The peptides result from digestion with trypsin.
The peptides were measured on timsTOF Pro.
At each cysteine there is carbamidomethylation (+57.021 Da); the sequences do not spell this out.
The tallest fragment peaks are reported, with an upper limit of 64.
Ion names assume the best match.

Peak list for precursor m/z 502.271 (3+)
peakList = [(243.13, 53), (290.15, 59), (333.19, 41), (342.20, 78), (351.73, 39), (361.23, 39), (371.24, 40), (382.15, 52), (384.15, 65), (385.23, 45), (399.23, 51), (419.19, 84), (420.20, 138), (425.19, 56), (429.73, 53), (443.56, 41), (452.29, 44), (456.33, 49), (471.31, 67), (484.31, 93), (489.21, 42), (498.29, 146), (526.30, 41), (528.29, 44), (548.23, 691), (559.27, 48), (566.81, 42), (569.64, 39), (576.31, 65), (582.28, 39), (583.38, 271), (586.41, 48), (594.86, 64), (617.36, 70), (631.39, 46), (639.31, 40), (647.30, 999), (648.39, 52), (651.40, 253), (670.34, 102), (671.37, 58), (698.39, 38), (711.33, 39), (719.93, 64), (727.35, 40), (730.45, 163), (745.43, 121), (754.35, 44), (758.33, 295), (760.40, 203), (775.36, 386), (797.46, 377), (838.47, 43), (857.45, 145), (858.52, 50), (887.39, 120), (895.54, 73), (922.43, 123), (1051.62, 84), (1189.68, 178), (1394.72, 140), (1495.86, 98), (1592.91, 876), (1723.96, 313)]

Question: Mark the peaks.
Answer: 290.15 is y2+, 419.19 is y3+, 548.23 is y4+, 647.30 is y5+, 775.36 is y6+, 922.43 is y7+, 484.31 is b4+, 583.38 is b5+, 730.45 is b6+, 858.52 is b7+, 758.33 is y6-NH3+, 342.20 is int(ELV)

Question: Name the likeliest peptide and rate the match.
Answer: {"LKELVFQVEEDR": "secure, 99%"}

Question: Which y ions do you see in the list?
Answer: y2, y3, y4, y5, y6 and y7.